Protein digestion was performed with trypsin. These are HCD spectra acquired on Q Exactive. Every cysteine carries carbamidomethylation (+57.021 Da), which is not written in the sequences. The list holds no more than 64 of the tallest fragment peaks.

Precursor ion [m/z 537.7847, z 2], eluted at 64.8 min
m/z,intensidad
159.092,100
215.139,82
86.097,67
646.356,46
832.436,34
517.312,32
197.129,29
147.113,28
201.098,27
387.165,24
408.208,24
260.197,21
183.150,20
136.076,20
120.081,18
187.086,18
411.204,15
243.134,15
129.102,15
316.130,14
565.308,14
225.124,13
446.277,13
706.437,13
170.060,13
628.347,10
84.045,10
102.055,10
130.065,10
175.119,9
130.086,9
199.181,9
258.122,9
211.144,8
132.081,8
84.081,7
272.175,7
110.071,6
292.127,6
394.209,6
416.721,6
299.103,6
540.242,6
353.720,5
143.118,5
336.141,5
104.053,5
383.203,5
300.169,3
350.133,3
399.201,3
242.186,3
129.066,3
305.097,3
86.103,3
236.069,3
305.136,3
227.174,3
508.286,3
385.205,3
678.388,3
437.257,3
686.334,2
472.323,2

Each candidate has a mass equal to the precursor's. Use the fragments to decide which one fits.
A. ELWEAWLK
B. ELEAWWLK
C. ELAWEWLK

The answer is ELWEAWLK, option A. The number of matched b and y ions is 8 for A, 6 for B and 6 for C.

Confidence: 99%
Peak assignments: 84.045 = E-18 immonium; 84.081 = K-17 immonium; 86.097 = L/I immonium; 102.055 = a1; 129.102 = y1-18; 130.086 = y1-17; 147.113 = y1; 159.092 = W immonium; 215.139 = a2; 225.124 = b2-18; 242.186 = y2-18; 243.134 = b2; 258.122 = AW internal; 260.197 = y2; 272.175 = LW-28 internal; 300.169 = LW internal; 316.130 = WE internal; 387.165 = WEA internal; 408.208 = y6-17^2; 411.204 = b3-18; 416.721 = y6^2; 446.277 = y3; 517.312 = y4; 540.242 = b4-18; 628.347 = y5-18; 646.356 = y5; 832.436 = y6